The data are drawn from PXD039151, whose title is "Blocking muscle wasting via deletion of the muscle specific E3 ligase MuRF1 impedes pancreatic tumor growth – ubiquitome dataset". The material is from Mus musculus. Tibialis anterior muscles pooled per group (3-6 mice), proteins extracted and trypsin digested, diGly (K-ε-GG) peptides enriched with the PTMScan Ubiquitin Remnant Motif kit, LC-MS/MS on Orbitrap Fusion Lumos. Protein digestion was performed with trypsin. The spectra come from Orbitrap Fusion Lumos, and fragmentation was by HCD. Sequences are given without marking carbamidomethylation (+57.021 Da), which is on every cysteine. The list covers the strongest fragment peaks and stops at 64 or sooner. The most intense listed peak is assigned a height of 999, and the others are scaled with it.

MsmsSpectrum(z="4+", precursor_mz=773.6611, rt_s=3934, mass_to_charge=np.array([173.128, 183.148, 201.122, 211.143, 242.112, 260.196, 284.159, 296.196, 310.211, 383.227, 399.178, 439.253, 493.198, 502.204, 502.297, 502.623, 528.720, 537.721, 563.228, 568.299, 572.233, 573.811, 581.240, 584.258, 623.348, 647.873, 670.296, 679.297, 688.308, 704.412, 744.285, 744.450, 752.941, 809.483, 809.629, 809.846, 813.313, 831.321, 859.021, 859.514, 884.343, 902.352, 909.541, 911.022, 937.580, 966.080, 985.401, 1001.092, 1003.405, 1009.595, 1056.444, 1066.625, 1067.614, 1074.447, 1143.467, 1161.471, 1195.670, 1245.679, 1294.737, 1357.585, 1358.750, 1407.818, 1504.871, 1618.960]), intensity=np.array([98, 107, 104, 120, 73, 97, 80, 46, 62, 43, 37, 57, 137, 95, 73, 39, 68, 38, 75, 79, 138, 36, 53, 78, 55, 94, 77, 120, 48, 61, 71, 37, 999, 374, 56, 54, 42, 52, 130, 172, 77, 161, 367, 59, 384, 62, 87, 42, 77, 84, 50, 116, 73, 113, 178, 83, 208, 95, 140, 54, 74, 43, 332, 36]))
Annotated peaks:
* 260.196 = y2
* 937.580 = y8
* 1066.625 = y9
* 1195.670 = y10
* 1294.737 = y11
* 647.873 = y11^2+
* 1407.818 = y12
* 704.412 = y12^2+
* 1504.871 = y13
* 752.941 = y13^2+
* 502.297 = y13^3+
* 809.483 = y14^2+
* 859.021 = y15^2+
* 909.541 = y16^2+
* 966.080 = y17^2+
* 1009.595 = y18^2+
* 399.178 = b3
* 584.258 = b5
* 744.285 = b6
* 831.321 = b7
* 902.352 = b8
* 1003.405 = b9
* 502.204 = b9^2+
* 1074.447 = b10
* 537.721 = b10^2+
* 1161.471 = b11
* 581.240 = b11^2+
* 688.308 = b13^2+
* 1001.092 = y18-17^2+
* 1245.679 = y23-18^2+
* 813.313 = b7-18
* 884.343 = b8-18
* 985.401 = b9-18
* 493.198 = b9-18^2+
* 1056.444 = b10-18
* 528.720 = b10-18^2+
* 1143.467 = b11-18
* 572.233 = b11-18^2+
* 1357.585 = b13-18
* 679.297 = b13-18^2+
* 173.128 = int SL-28
* 183.148 = int LP-28
* 201.122 = int SL
* 211.143 = int LP
* 310.211 = int VLP
* 439.253 = int PLVE
* 568.299 = int PLVEE
Best match: NFHGQCSATASLTVLPLVEEPPREVVLK - very strong, 99%
Molecular formula: C137H223N37O42S; Monoisotopic mass: 3090.6172 Da; Precursor error: -0.6 ppm; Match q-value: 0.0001; Protein match: Titin (Ttn, A2ASS6); Residues: 34999-35026; Taxon: Mus musculus; Neutral mass: 3090.615 Da; Stretches of unproven order: N1-H3, G4-Q5, P21-V26, L27-K28